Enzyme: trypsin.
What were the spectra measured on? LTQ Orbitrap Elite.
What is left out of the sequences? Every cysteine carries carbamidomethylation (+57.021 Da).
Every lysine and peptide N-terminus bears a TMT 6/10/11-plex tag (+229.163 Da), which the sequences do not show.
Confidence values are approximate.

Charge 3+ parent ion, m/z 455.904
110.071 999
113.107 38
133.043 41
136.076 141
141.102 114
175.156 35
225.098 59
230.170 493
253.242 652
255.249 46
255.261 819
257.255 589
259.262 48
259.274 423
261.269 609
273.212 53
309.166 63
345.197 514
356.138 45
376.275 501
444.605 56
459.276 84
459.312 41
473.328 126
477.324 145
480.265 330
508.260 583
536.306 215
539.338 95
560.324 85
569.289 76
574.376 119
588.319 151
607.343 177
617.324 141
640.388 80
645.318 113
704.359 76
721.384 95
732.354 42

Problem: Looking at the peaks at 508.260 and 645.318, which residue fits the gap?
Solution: The difference is 137.058, which corresponds to histidine (H), residue mass 137.059.

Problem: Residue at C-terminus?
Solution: That is lysine (K).

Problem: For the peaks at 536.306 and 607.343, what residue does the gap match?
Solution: The step is 71.037; alanine (A) has residue mass 71.037 and matches it.

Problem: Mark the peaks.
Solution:
- 110.07: immonium H
- 508.26: b2
- 345.20: b1
- 376.28: y1
- 230.17: cleaved tag
- 480.27: a2
- 536.31: y2
- 607.34: y3
- 136.08: immonium Y
- 617.32: a3
- 645.32: b3
- 721.38: y4
- 704.36: y4-NH3
- 133.04: immonium C(cam)

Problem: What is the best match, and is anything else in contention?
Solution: DYHNACK
ID confidence: very high, 99%

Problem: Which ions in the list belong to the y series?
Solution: y1, y2, y3 and y4.